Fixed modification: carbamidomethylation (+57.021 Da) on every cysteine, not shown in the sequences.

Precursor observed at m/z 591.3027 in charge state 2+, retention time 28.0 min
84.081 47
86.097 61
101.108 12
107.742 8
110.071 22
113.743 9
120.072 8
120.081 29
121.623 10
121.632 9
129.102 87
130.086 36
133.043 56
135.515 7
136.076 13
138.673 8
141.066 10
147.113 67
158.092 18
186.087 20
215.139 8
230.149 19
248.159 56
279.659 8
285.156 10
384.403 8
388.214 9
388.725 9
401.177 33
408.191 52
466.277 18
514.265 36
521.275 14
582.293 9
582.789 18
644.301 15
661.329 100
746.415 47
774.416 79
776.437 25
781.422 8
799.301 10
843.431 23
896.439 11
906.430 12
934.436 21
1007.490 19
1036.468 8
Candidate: REDIFICTK
Conf.: 99%
Lower-ranked matches: none found
Formula: C51H84N14O16S | Monoisotopic mass: 1180.5910 Da | Precursor error: -0.2 ppm | Cleavages seen: 7 of 8 | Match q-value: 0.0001 | Species: Aspergillus brasiliensis | Measured neutral mass: 1180.591 Da | Residues the ladder does not order: R1-E2
Assigned peaks: 661.329 [b5+] | 129.102 [y1-H2O+] | 774.416 [b6+] | 147.113 [y1+] | 86.097 [immonium L/I] | 248.159 [y2+] | 133.043 [immonium C(cam)] | 408.191 [y3+] | 84.081 [immonium K-NH3] | 746.415 [a6+] | 130.086 [y1-NH3+] | 514.265 [b4+] | 401.177 [b3+] | 120.081 [immonium F] | 934.436 [b7+] | 1007.490 [y8-H2O+] | 230.149 [y2-H2O+] | 582.789 [precursor-NH3++] | 644.301 [b5-NH3+] | 521.275 [y4+] | 101.108 [immonium K] | 896.439 [y7+] | 582.293 [precursor-H2O++] | 781.422 [y6+]

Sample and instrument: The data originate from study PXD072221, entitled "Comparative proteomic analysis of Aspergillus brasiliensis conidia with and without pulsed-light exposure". Origin (species): Aspergillus brasiliensis CBS 101740. Recorded for this sample: strain: CBS 101740; material: conidia; treatment: untreated control; dose: 0 J/cm2. Proteins were proteolysed with trypsin. The mass spectrometer used for acquisition was Q Exactive HF.